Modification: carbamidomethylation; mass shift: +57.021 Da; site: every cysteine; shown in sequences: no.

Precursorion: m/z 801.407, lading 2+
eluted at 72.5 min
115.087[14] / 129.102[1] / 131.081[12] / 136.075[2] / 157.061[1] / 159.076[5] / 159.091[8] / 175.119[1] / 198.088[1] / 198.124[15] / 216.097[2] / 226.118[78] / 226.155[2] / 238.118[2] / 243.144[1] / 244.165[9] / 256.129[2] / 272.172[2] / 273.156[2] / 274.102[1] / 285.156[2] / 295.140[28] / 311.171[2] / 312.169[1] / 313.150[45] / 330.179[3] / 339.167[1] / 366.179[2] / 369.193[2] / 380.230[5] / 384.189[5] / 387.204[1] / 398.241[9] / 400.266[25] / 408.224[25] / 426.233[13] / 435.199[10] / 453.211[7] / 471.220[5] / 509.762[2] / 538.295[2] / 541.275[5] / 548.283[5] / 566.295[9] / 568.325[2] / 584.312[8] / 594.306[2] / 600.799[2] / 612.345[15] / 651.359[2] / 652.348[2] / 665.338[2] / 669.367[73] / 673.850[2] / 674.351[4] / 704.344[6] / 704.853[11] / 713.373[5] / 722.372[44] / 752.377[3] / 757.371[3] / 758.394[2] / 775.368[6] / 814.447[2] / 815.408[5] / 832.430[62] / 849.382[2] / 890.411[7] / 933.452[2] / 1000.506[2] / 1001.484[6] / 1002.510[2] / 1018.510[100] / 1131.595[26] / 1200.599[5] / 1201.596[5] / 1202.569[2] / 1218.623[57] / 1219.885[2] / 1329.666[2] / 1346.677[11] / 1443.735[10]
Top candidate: SAPQSIWYGPDRPK (99%)
Calculated monoisotopic mass: 1600.7998 Da | Matched intensity: 82% | Bond coverage: 10 of 13 | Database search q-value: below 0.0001 | Neutral mass: 1600.799 Da
Annotation: 129.10 y1-H2O, 131.08 a2, 136.08 imm. Y, 159.08 b2, 159.09 imm. W, 198.09 internal-QS-H2O, 198.12 internal-PQ-CO, 216.10 internal-QS, 226.12 internal-PQ, 226.16 y2-H2O, 238.12 b3-H2O, 244.17 y2, 256.13 b3, 295.14 internal-PQS-H2O, 313.15 internal-PQS, 366.18 b4-H2O, 369.19 internal-SIW-H2O, 384.19 b4, 387.20 internal-SIW, 400.27 y3, 426.23 internal-PQSI, 453.21 b5-H2O, 471.22 b5, 509.76 y8^2+, 566.30 y9^2+, 612.35 y5, 651.36 y6-H2O, 652.35 y6-NH3, 665.34 y11-NH3^2+, 669.37 y6, 673.85 y11^2+, 713.37 y12-H2O^2+, 722.37 y12^2+, 752.38 b7-H2O, 815.41 y7-NH3, 832.43 y7, 933.45 b8, 1000.51 y8-H2O, 1001.48 y8-NH3, 1018.51 y8, 1131.60 y9, 1201.60 y10-NH3, 1218.62 y10, 1329.67 y11-NH3, 1346.68 y11, 1443.74 y12

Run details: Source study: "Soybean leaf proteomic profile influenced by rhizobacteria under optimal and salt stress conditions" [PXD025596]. Organism of origin: Glycine max. Sample conditions: material: leaf; setting: growth chamber, vermiculite; time: 28 days after planting. Protein digestion was performed with trypsin. The instrument used was Q Exactive HF.